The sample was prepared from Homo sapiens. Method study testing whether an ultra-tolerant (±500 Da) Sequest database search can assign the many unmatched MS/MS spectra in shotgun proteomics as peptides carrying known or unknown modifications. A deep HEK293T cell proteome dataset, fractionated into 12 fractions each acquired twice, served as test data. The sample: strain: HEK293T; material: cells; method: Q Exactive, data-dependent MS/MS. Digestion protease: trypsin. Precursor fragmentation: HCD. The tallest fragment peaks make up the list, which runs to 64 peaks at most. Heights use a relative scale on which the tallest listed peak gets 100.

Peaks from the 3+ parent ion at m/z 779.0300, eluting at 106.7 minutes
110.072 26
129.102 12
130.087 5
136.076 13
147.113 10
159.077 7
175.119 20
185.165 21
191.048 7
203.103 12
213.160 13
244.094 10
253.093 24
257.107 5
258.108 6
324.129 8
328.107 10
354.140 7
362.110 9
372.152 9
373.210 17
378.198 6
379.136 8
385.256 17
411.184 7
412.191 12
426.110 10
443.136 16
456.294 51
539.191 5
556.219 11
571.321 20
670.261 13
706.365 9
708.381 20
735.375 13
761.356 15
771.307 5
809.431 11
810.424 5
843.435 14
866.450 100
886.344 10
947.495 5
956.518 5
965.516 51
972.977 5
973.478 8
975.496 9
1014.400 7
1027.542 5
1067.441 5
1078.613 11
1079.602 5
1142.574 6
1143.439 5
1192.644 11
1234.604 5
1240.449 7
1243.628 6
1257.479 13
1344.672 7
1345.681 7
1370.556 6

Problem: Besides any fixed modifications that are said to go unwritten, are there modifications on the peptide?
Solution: Yes, specifically carbamylation on the N-terminus and oxidation on M1.

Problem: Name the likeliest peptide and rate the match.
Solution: [+43.0058]-M[+15.9949]HDLNTDQENLVGTHDAPIR
Estimated probability: 0.99

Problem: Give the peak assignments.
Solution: H immonium 110.07, internal GT 159.08, y1 175.12, b1 191.05, internal DQ 244.09, internal HD 253.09, internal QE 258.11, internal HDA 324.13, b2 328.11, internal THD 354.14, internal QEN 372.15, b3-CH4SO 379.14, y3 385.26, b3 443.14, y4 456.29, b4 556.22, y5 571.32, b5 670.26, y6 708.38, b6 771.31, y7 809.43, y8 866.45, b7 886.34, y9-H2O 947.50, y9 965.52, b8 1014.40, y10 1078.61, b9 1143.44, y11 1192.64, b10-NH3 1240.45, b10 1257.48, b11 1370.56
Apparently also in the isolation window: VITTDALHSLQSGSK [z=2] - y1 147.11, b2 213.16, y4 378.20, y8 843.44, y9 956.52, y11 1142.57, y12 1243.63, y13 1344.67